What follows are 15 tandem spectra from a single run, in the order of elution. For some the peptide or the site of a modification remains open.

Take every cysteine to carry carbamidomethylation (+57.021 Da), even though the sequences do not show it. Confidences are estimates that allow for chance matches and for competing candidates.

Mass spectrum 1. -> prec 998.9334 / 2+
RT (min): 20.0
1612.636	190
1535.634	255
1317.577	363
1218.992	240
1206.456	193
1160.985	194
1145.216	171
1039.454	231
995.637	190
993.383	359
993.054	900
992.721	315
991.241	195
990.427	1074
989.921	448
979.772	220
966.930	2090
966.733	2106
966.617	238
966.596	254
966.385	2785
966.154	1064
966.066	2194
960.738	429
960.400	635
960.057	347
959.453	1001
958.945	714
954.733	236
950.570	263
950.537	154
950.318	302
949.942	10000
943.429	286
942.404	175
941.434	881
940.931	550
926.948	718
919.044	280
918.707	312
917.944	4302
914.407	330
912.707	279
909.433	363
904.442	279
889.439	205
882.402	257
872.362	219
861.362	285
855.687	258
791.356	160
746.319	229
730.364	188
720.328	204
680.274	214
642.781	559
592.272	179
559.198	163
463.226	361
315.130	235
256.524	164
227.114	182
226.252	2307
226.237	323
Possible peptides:
* VRS(+79.97)QEHM(+15.99)EAIQEGGSSR 0.90
Modified residues: phosphorylation on S3 and oxidation on M7 | Precursor mass error: +2.6 ppm | Intensity explained: 34% | Observed mass: 1995.852 Da | Residues the ladder does not order: V1-E5, H6-E8, A9-I10, G13-R17
Fragment matches:
| m/z | ion |
|---|---|
| 315.13 | internal-QEG |
| 463.23 | y5 |
| 592.27 | y6 |
| 680.27 | b5 |
| 720.33 | y7 |
| 904.44 | y9 |
| 949.94 | parent-H3PO4²⁺ |
| 966.93 | parent-CH4SO²⁺ |
| 989.92 | parent-H2O²⁺ |
| 990.43 | parent-NH3²⁺ |
| 1317.58 | y12 |

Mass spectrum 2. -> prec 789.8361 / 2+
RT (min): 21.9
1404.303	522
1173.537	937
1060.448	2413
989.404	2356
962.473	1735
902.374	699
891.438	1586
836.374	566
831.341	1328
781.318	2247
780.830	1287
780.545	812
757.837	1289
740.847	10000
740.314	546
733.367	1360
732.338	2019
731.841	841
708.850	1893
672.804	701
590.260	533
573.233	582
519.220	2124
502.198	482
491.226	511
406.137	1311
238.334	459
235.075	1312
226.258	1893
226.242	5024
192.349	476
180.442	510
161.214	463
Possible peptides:
* M(+15.99)SGNLASAGSNS(+79.97)MKK 0.60
* M(+15.99)SGNLASAGS(+79.97)NSMKK 0.30
Localization is not certain.
Observed mass: 1577.658 Da
Fragment matches (first sequence):
| m/z | ion |
|---|---|
| 235.08 | b2 |
| 406.14 | b4 |
| 491.23 | a5 |
| 502.20 | b5-NH3 |
| 519.22 | b5 |
| 573.23 | b6-NH3 |
| 590.26 | b6 |
| 672.80 | y13²⁺ |
| 733.37 | y7-H3PO4 |
| 740.85 | parent-H3PO4²⁺ |
| 757.84 | parent-CH4SO²⁺ |
| 780.83 | parent-H2O²⁺ |
| 781.32 | parent-NH3²⁺ |
| 831.34 | y7 |
| 891.44 | y9-H3PO4 |
| 902.37 | y8 |
| 962.47 | y10-H3PO4 |
| 989.40 | y9 |
| 1060.45 | y10 |
| 1173.54 | y11 |

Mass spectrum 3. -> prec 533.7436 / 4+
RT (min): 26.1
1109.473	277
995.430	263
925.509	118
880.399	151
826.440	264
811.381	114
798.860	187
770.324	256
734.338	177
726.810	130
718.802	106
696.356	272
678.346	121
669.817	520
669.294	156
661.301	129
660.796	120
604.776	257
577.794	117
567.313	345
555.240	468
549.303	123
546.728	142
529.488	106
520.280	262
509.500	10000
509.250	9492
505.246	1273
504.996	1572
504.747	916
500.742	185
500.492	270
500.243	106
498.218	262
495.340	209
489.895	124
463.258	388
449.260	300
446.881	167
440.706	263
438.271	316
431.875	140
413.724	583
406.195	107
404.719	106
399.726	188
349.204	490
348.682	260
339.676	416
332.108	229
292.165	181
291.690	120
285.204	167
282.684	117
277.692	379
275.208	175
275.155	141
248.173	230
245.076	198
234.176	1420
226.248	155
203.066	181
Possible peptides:
* RKPISDEVNDS(+79.97)DEEYKK 0.99
Modified residues: phosphorylation on S11 | Precursor mass error: -0.8 ppm | Intensity explained: 79% | Observed mass: 2130.945 Da | Residues the ladder does not order: R1-K2, P3-I4
Fragment matches:
| m/z | ion |
|---|---|
| 203.07 | internal-SD |
| 245.08 | internal-DE |
| 248.17 | b4²⁺ |
| 275.16 | y4-H2O²⁺ |
| 275.21 | y2 |
| 282.68 | b5-H2O²⁺ |
| 285.20 | b2 |
| 291.69 | b5²⁺ |
| 292.17 | internal-YK |
| 332.11 | internal-SDE |
| 339.68 | y5-H2O²⁺ |
| 348.68 | y5²⁺ |
| 349.20 | b6²⁺ |
| 404.72 | b7-H2O²⁺ |
| 406.20 | y6²⁺ |
| 413.72 | b7²⁺ |
| 438.27 | y3 |
| 440.71 | y7-H3PO4²⁺ |
| 463.26 | b8²⁺ |
| 495.34 | b4 |
| 498.22 | y8-H3PO4²⁺ |
| 509.25 | parent-H3PO4⁴⁺ |
| 509.50 | parent-H3PO4⁴⁺ M+1 |
| 520.28 | b9²⁺ |
| 529.49 | parent-NH3⁴⁺ |
| 549.30 | y4-H2O |
| 555.24 | y9-H3PO4²⁺ |
| 567.31 | y4 |
| 577.79 | b10²⁺ |
| 604.78 | y10-H3PO4²⁺ |
| 669.29 | y11-H3PO4²⁺ |
| 669.82 | b12-H3PO4²⁺ |
| 678.35 | y5-H2O |
| 696.36 | y5 |
| 718.80 | b12²⁺ |
| 726.81 | y12-H3PO4²⁺ |
| 734.34 | b13-H3PO4²⁺ |
| 770.32 | y13-H3PO4²⁺ |
| 798.86 | b14-H3PO4²⁺ |
| 811.38 | y6 |
| 826.44 | b7 |
| 880.40 | y7-H3PO4 |
| 925.51 | b8 |
| 995.43 | y8-H3PO4 |
| 1109.47 | y9-H3PO4 |

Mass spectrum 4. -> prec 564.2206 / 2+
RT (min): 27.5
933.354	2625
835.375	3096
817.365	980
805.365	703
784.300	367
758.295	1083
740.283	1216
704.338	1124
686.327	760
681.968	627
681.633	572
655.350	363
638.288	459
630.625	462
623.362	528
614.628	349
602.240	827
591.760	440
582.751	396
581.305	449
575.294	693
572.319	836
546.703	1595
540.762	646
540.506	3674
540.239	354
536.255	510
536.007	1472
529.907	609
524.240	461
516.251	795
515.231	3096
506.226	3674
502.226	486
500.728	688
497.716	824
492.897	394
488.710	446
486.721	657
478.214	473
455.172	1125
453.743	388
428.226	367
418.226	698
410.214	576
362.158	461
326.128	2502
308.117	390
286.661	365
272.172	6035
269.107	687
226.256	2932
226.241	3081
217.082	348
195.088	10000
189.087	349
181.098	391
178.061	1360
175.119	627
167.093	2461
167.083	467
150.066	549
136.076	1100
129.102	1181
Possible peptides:
* GHMEFSS(+79.97)PR 0.90
* GHMEFS(+79.97)SPR 0.10
Localization is not certain.
Modified residues: phosphorylation on S7 | Precursor mass error: -0.0 ppm | Intensity explained: 48% | Observed mass: 1126.427 Da | Residues the ladder does not order: G1-H2, S6-S7
Fragment matches (first sequence):
| m/z | ion |
|---|---|
| 167.09 | a2 |
| 175.12 | y1 |
| 195.09 | b2 |
| 269.11 | internal-HM |
| 272.17 | y2 |
| 308.12 | b3-H2O |
| 326.13 | b3 |
| 428.23 | y4-H3PO4 |
| 455.17 | b4 |
| 486.72 | y8-H3PO4²⁺ |
| 515.23 | parent-H3PO4²⁺ |
| 575.29 | y5-H3PO4 |
| 602.24 | b5 |
| 704.34 | y6-H3PO4 |
| 758.30 | b7-H3PO4 |
| 784.30 | y6-H2O |
| 835.38 | y7-H3PO4 |
| 933.35 | y7 |

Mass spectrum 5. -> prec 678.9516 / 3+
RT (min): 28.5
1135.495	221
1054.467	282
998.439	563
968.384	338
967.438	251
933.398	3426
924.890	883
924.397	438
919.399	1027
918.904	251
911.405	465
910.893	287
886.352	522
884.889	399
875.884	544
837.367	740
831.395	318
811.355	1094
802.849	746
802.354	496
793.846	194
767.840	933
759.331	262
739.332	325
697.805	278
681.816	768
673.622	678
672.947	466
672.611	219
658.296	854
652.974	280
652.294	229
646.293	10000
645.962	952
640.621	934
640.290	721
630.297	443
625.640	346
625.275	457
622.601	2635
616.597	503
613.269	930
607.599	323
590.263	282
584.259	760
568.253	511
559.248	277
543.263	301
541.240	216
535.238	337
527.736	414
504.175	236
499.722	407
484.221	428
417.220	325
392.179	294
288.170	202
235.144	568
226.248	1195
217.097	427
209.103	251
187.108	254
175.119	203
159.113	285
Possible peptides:
* VSFS(+79.97)GDLNHSGSHSGSHSR 0.95
Modified residues: phosphorylation on S4 | Precursor mass error: -0.6 ppm | Intensity explained: 49% | Observed mass: 2033.833 Da | Residues the ladder does not order: F3-S4, G11-H13, G15-S18
Fragment matches:
| m/z | ion |
|---|---|
| 159.11 | a2 |
| 175.12 | y1 |
| 187.11 | b2 |
| 499.72 | y10²⁺ |
| 543.26 | y5 |
| 559.25 | y11-H2O²⁺ |
| 568.25 | y11²⁺ |
| 613.27 | y6-NH3 |
| 625.28 | y12²⁺ |
| 630.30 | y6 |
| 646.29 | parent-H3PO4³⁺ |
| 672.95 | parent-H2O³⁺ |
| 681.82 | y13²⁺ |
| 697.81 | b14-H3PO4²⁺ |
| 739.33 | y14²⁺ |
| 759.33 | y15-NH3²⁺ |
| 767.84 | y15²⁺ |
| 802.35 | y16-H3PO4²⁺ |
| 802.85 | y16-H3PO4²⁺ M+1 |
| 837.37 | y8-NH3 |
| 875.88 | y17-H3PO4²⁺ |
| 911.41 | y9 |
| 919.40 | y18-H3PO4²⁺ |
| 968.38 | y18²⁺ |
| 998.44 | y10 |
| 1135.50 | y11 |

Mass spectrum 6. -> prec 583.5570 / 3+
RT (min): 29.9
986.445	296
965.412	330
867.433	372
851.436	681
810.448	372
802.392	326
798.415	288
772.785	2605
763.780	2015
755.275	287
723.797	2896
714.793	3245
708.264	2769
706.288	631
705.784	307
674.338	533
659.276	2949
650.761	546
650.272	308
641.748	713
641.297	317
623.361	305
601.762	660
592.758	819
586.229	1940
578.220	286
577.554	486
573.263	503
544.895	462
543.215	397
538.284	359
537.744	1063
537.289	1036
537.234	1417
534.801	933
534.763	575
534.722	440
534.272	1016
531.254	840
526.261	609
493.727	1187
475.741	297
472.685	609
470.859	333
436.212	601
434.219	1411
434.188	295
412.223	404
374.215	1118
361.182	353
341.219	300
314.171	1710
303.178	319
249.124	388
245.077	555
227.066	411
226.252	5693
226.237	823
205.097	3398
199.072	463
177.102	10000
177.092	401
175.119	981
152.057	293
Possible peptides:
* GFEDESDS(+79.97)QHYAQR 0.98
Modified residues: phosphorylation on S8 | Precursor mass error: +0.9 ppm | Intensity explained: 53% | Observed mass: 1747.649 Da | Residues the ladder does not order: G1-F2, D4-E5, S6-S8, H10-Y11
Fragment matches:
| m/z | ion |
|---|---|
| 175.12 | y1 |
| 177.10 | a2 |
| 205.10 | b2 |
| 227.07 | internal-ED-H2O |
| 245.08 | internal-ED |
| 303.18 | y2 |
| 374.22 | y3 |
| 436.21 | y7-H3PO4²⁺ |
| 493.73 | y8-H3PO4²⁺ |
| 577.55 | parent-H2O³⁺ |
| 586.23 | y9²⁺ |
| 601.76 | y10-H3PO4²⁺ |
| 641.75 | y10-H2O²⁺ |
| 659.28 | y11-H3PO4²⁺ |
| 674.34 | y5 |
| 708.26 | y11²⁺ |
| 723.80 | y12-H3PO4²⁺ |
| 763.78 | y12-H2O²⁺ |
| 772.79 | y12²⁺ |
| 802.39 | y6 |
| 986.45 | y8-H3PO4 |

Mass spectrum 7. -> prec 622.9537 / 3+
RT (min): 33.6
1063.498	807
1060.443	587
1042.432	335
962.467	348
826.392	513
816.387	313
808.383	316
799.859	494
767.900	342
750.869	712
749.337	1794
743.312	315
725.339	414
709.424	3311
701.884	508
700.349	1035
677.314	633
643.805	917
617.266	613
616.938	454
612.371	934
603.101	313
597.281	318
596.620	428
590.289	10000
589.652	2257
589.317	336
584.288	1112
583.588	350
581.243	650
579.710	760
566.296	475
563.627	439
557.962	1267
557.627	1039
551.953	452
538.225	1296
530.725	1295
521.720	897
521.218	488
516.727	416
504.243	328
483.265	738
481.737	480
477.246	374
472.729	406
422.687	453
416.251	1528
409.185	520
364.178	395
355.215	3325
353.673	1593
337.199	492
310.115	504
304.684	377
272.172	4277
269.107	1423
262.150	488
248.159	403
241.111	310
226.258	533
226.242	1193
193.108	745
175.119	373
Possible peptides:
* KRS(+79.97)EPPS(+79.97)SEPPVPATK 0.75
* KRS(+79.97)EPPSS(+79.97)EPPVPATK 0.15
Localization is not certain.
Observed mass: 1865.839 Da
Fragment matches (first sequence):
| m/z | ion |
|---|---|
| 248.16 | y2 |
| 355.22 | y7²⁺ |
| 416.25 | y4 |
| 422.69 | b7-H3PO4²⁺ |
| 483.27 | b4-H3PO4 |
| 530.73 | b9-H3PO4²⁺ |
| 579.71 | b9²⁺ |
| 581.24 | b4 |
| 590.29 | parent-H3PO4³⁺ |
| 612.37 | y6 |
| 643.81 | y12²⁺ |
| 677.31 | b12-H3PO4²⁺ |
| 709.42 | y7 |
| 1060.44 | b9-H3PO4 |

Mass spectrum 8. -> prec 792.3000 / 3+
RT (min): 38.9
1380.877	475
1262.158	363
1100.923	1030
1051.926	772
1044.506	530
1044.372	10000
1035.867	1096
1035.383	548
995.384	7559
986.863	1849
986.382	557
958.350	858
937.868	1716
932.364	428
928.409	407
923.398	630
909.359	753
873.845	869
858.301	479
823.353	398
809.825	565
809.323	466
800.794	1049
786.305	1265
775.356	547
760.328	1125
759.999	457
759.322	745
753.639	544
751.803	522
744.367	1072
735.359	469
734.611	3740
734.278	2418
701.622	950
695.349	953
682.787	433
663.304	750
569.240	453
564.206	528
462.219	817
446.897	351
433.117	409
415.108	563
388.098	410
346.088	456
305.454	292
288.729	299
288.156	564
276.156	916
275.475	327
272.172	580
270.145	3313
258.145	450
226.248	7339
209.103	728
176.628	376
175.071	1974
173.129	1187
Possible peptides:
* SSIDGAEDSYDGRYDS(+79.97)DGEEK 0.90
* SSIDGAEDS(+79.97)YDGRYDSDGEEK 0.10
Localization is not certain.
Modified residues: phosphorylation on S16 | Precursor mass error: +1.0 ppm | Intensity explained: 62% | Observed mass: 2373.878 Da | Residues the ladder does not order: A6-E7, S9-D17, G18-E19, E20-K21
Fragment matches (first sequence):
| m/z | ion |
|---|---|
| 175.07 | b2 |
| 258.15 | y2-H2O |
| 270.15 | b3-H2O |
| 276.16 | y2 |
| 288.16 | b3 |
| 462.22 | y4 |
| 569.24 | y10-H3PO4²⁺ |
| 734.28 | y19³⁺ |
| 734.61 | y19³⁺ M+1 |
| 751.80 | y13-H3PO4²⁺ |
| 800.79 | y13²⁺ |
| 809.32 | y14-H3PO4²⁺ |
| 809.83 | y14-H3PO4²⁺ M+1 |
| 858.30 | y14²⁺ |
| 873.85 | y15-H3PO4²⁺ |
| 909.36 | y16-H3PO4²⁺ |
| 937.87 | y17-H3PO4²⁺ |
| 958.35 | y16²⁺ |
| 986.86 | y17²⁺ |
| 995.38 | y18-H3PO4²⁺ |
| 1035.87 | y18-NH3²⁺ |
| 1044.37 | y18²⁺ |
| 1051.93 | y19-H3PO4²⁺ |
| 1100.92 | y19²⁺ |

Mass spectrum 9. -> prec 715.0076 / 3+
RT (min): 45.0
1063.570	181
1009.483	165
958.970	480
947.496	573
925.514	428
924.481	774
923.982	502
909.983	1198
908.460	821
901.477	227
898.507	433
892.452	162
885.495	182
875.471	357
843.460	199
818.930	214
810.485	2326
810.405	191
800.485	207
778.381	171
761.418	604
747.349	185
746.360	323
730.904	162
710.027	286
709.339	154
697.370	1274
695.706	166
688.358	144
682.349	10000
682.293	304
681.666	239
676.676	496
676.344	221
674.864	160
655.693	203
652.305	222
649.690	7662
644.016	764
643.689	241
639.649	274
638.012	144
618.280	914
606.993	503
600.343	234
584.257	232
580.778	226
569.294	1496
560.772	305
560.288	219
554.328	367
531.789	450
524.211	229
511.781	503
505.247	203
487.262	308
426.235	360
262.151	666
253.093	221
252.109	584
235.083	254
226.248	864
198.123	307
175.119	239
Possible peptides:
* KS(+79.97)IDKPPHHDPILGVS(+79.97)SR 0.95
Modified residues: phosphorylation on S2 and phosphorylation on S16 | Precursor mass error: -0.7 ppm | Intensity explained: 57% | Observed mass: 2142.001 Da | Residues the ladder does not order: K1-D4, P6-H8, P11-S16
Fragment matches:
| m/z | ion |
|---|---|
| 175.12 | y1 |
| 198.12 | b2-H3PO4 |
| 253.09 | internal-HD |
| 262.15 | y2 |
| 426.24 | b4-H3PO4 |
| 487.26 | y5-H3PO4 |
| 511.78 | b9-H3PO4²⁺ |
| 524.21 | b4 |
| 531.79 | y10-H3PO4²⁺ |
| 554.33 | b5-H3PO4 |
| 560.77 | b9²⁺ |
| 569.29 | b10-H3PO4²⁺ |
| 580.78 | y10²⁺ |
| 584.26 | internal-PPHHD |
| 600.34 | y6-H3PO4 |
| 618.28 | b10²⁺ |
| 652.31 | b5 |
| 682.35 | parent-H3PO4³⁺ |
| 697.37 | y13-H3PO4²⁺ |
| 709.34 | parent-NH3³⁺ |
| 730.90 | b13-H3PO4²⁺ |
| 746.36 | y13²⁺ |
| 761.42 | y14-H3PO4²⁺ |
| 810.41 | y14²⁺ |
| 810.49 | y8-H3PO4 |
| 818.93 | y15-H3PO4²⁺ |
| 875.47 | y16-H3PO4²⁺ |
| 885.50 | b8-H3PO4 |
| 892.45 | b16-H3PO4²⁺ |
| 908.46 | y8 |
| 925.51 | y9-H3PO4 |
| 958.97 | y17-H3PO4²⁺ |

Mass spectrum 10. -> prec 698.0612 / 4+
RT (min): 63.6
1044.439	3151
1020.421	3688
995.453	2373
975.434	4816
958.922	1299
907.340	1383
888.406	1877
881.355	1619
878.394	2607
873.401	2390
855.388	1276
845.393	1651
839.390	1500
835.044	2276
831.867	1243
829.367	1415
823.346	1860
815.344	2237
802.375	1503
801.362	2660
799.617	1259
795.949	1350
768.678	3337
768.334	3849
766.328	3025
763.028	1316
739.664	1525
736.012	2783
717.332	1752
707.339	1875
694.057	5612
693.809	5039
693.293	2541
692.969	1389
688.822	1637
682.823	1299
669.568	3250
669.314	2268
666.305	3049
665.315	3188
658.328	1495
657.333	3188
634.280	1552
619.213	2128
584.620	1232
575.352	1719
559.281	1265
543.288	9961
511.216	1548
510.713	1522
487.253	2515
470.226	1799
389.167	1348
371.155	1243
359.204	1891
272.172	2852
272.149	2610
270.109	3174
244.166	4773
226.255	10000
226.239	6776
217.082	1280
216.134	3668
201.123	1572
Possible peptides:
* EASANEASLPQS(+79.97)PEPVSASEANPSPSR 0.30
* EASANEASLPQSPEPVSAS(+79.97)EANPSPSR 0.15
* EASANEASLPQSPEPVS(+79.97)ASEANPSPSR 0.10
* something unlisted 0.45
Localization is not certain.
Observed mass: 2788.216 Da
Fragment matches (first sequence):
| m/z | ion |
|---|---|
| 270.11 | b3-H2O |
| 272.15 | y5²⁺ |
| 359.20 | y3 |
| 543.29 | y5 |
| 657.33 | y6 |
| 693.81 | parent-NH3⁴⁺ |
| 694.06 | parent-NH3⁴⁺ M+1 |
| 839.39 | y8-H2O |
| 855.39 | b9-H2O |
| 873.40 | b9 |
| 958.92 | y18²⁺ |

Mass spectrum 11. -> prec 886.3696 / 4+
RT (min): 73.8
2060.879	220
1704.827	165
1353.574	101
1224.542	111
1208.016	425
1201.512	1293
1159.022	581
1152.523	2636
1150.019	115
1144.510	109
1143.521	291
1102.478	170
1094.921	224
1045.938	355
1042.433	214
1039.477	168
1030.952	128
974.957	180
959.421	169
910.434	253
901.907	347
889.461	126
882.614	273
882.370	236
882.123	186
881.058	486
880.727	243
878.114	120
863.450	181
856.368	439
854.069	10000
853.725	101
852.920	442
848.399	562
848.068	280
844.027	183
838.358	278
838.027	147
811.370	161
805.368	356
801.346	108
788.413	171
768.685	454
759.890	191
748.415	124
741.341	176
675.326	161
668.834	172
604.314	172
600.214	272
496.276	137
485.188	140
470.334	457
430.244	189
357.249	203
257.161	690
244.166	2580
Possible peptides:
* GTM(+15.99)SESSCGGGHGS(+79.97)PIHQSTGGPYNNTINMPWK 0.25
* GTM(+15.99)SESSCGGGHGSPIHQS(+79.97)TGGPYNNTINMPWK 0.05
* GTM(+15.99)S(+79.97)ESSCGGGHGSPIHQSTGGPYNNTINMPWK 0.05
* GTM(+15.99)SESSCGGGHGSPIHQSTGGPY(+79.97)NNTINMPWK 0.05
* something unlisted 0.60
Localization is not certain.
Observed mass: 3541.449 Da
Fragment matches (first sequence):
| m/z | ion |
|---|---|
| 430.24 | y3 |
| 675.33 | y5 |
| 788.41 | y6 |
| 882.12 | parent-NH3⁴⁺ |
| 882.37 | parent-NH3⁴⁺ M+1 |
| 882.61 | parent-NH3⁴⁺ M+2 |
| 889.46 | y7 |
| 1152.52 | y20-H2O²⁺ |

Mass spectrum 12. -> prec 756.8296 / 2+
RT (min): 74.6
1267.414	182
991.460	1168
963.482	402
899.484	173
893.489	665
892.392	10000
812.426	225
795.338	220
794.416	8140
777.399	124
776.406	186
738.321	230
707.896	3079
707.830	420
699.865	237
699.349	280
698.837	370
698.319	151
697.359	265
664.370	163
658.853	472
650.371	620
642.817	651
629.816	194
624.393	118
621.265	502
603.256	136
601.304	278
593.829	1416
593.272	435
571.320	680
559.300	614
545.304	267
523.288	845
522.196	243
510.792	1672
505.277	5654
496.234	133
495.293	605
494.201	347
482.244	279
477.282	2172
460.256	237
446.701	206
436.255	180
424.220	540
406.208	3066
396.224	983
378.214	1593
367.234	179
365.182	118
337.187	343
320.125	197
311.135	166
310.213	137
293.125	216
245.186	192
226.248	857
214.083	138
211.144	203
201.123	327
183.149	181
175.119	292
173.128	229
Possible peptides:
* S(+79.97)SGPIVPGS(+79.97)GPLER 0.60
* SS(+79.97)GPIVPGS(+79.97)GPLER 0.40
Localization is not certain.
Observed mass: 1511.645 Da
Fragment matches (first sequence):
| m/z | ion |
|---|---|
| 175.12 | y1 |
| 183.15 | internal-PI-CO |
| 211.14 | internal-PI |
| 214.08 | b3-H3PO4 |
| 310.21 | internal-PIV |
| 311.14 | b4-H3PO4 |
| 367.23 | internal-GPIV |
| 424.22 | b5-H3PO4 |
| 446.70 | y8²⁺ |
| 494.20 | a5 |
| 496.23 | y9²⁺ |
| 522.20 | b5 |
| 523.29 | b6-H3PO4 |
| 571.32 | y5 |
| 593.27 | a6 |
| 601.30 | y11²⁺ |
| 603.26 | b6-H2O |
| 621.27 | b6 |
| 629.82 | y12²⁺ |
| 697.36 | y7-H3PO4 |
| 738.32 | y6 |
| 794.42 | y8-H3PO4 |
| 795.34 | y7 |
| 892.39 | y8 |
| 893.49 | y9-H3PO4 |
| 991.46 | y9 |

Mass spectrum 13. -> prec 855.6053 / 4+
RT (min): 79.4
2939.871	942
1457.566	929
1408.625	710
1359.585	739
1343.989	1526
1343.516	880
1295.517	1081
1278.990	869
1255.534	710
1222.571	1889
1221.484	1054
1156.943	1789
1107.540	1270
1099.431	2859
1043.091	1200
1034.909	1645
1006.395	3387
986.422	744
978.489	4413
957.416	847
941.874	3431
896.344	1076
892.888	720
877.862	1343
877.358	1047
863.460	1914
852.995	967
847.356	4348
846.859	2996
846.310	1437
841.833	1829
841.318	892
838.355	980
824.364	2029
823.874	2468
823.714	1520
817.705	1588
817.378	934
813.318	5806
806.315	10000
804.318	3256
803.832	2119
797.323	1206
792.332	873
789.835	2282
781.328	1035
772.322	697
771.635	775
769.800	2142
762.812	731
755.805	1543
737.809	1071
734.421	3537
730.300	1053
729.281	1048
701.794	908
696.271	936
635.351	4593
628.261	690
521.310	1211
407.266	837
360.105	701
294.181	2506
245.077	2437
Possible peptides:
* YGGDAGDRS(+79.97)PTHYPQAEEGEDEDEVNNLFK 0.85
* YGGDAGDRSPT(+79.97)HYPQAEEGEDEDEVNNLFK 0.15
Localization is not certain.
Modified residues: phosphorylation on S9 | Precursor mass error: +0.6 ppm | Intensity explained: 47% | Observed mass: 3418.392 Da | Residues the ladder does not order: Y1-R8, S9-Y13, P14-Q15, F29-K30
Fragment matches (first sequence):
| m/z | ion |
|---|---|
| 245.08 | internal-ED |
| 294.18 | y2 |
| 360.11 | internal-DED |
| 407.27 | y3 |
| 521.31 | y4 |
| 628.26 | b17³⁺ |
| 635.35 | y5 |
| 729.28 | b13²⁺ |
| 734.42 | y6 |
| 771.64 | b21³⁺ |
| 792.33 | b8 |
| 841.83 | b15²⁺ |
| 853.00 | b23³⁺ |
| 863.46 | y7 |
| 877.36 | b16²⁺ |
| 877.86 | b16²⁺ M+1 |
| 892.89 | b17-H3PO4²⁺ |
| 941.87 | b17²⁺ |
| 957.42 | b18-H3PO4²⁺ |
| 978.49 | y8 |
| 1006.40 | b18²⁺ |
| 1034.91 | b19²⁺ |
| 1099.43 | b20²⁺ |
| 1107.54 | y9 |
| 1156.94 | b21²⁺ |
| 1221.48 | b22²⁺ |
| 1222.57 | y10 |
| 1278.99 | b23²⁺ |
| 1343.52 | b24²⁺ |
| 1359.59 | b13-H3PO4 |
| 1408.63 | y12 |
| 1457.57 | b13 |

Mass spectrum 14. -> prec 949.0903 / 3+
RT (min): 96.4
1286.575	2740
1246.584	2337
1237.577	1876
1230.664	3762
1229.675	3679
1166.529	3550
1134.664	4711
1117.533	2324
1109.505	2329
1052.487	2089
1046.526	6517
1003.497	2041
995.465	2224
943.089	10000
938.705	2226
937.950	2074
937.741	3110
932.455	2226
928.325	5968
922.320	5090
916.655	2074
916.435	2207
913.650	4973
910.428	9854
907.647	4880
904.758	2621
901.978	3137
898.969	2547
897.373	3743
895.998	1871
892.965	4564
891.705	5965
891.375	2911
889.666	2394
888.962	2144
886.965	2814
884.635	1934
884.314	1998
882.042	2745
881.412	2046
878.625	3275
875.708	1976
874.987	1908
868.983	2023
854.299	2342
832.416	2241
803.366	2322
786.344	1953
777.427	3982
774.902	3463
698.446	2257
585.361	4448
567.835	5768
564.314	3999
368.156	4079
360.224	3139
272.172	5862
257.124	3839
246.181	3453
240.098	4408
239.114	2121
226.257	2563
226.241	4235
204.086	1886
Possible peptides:
* QQQENNNDLDSFFNSVSRPSS(+79.97)VPR 0.20
* QQQENNNDLDSFFNSVSRPS(+79.97)SVPR 0.20
* QQQENNNDLDS(+79.97)FFNSVSRPSSVPR 0.15
* QQQENNNDLDSFFNSVS(+79.97)RPSSVPR 0.15
* something unlisted 0.30
Localization is not certain.
Observed mass: 2844.249 Da
Fragment matches (first sequence):
| m/z | ion |
|---|---|
| 239.11 | b2-H2O |
| 240.10 | b2-NH3 |
| 257.12 | b2 |
| 272.17 | y2 |
| 368.16 | b3-NH3 |
| 774.90 | y14-H3PO4²⁺ |
| 832.42 | y15-H3PO4²⁺ |
| 881.41 | y15²⁺ |
| 888.96 | y16-H3PO4²⁺ |
| 916.44 | parent-H3PO4³⁺ |
| 937.95 | y16²⁺ |
| 943.09 | parent-H2O³⁺ |
| 995.47 | y17²⁺ |
| 1003.50 | y18-H3PO4²⁺ |
| 1046.53 | y9-H2O |
| 1052.49 | y18²⁺ |
| 1109.51 | y19²⁺ |
| 1117.53 | y20-H3PO4²⁺ |
| 1166.53 | y20²⁺ |
| 1286.58 | y22-NH3²⁺ |

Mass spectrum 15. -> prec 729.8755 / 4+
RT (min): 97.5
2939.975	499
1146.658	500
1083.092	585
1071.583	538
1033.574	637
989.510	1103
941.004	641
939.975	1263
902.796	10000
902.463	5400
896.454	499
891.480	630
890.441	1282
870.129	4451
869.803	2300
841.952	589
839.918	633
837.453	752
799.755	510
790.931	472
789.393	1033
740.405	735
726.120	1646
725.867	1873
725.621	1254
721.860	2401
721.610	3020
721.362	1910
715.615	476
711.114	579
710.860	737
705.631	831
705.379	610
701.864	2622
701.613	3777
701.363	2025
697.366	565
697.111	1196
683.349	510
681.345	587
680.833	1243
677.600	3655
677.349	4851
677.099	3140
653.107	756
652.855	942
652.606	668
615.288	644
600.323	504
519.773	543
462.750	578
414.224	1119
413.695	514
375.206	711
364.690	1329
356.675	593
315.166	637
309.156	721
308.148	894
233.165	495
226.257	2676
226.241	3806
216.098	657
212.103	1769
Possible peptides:
* NPPPDAPHLVVTTPDIESLRPKS(+79.97)PMK 0.75
* NPPPDAPHLVVTTPDIES(+79.97)LRPKSPMK 0.15
Localization is not certain.
Observed mass: 2915.473 Da
Fragment matches (first sequence):
| m/z | ion |
|---|---|
| 212.10 | b2 |
| 309.16 | b3 |
| 375.21 | y3 |
| 413.70 | b8²⁺ |
| 519.77 | b10²⁺ |
| 615.29 | internal-PPDAPH |
| 677.10 | y24⁴⁺ |
| 677.35 | y24⁴⁺ M+1 |
| 677.60 | y24⁴⁺ M+2 |
| 683.35 | y11²⁺ |
| 701.36 | y25⁴⁺ |
| 701.61 | y25⁴⁺ M+1 |
| 701.86 | y25⁴⁺ M+2 |
| 705.38 | parent-H3PO4⁴⁺ |
| 705.63 | parent-H3PO4⁴⁺ M+1 |
| 725.62 | parent-NH3⁴⁺ |
| 725.87 | parent-NH3⁴⁺ M+1 |
| 726.12 | parent-NH3⁴⁺ M+2 |
| 740.41 | y13-H3PO4²⁺ |
| 789.39 | y13²⁺ |
| 790.93 | y14-H3PO4²⁺ |
| 839.92 | y14²⁺ |
| 890.44 | y15²⁺ |
| 902.46 | y24³⁺ |
| 902.80 | y24³⁺ M+1 |
| 939.98 | y16²⁺ |
| 989.51 | y17²⁺ |

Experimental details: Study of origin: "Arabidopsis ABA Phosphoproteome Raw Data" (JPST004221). Sample: Arabidopsis thaliana. The sample: strain: Col-0; genotype: wild type; material: root; treatment: abscisic acid (ABA); dose: 50 µM; time: 0 min; extract: phosphopeptide enrichment (HAMMOC). Enzyme: trypsin. Instrument: Q Exactive, HCD.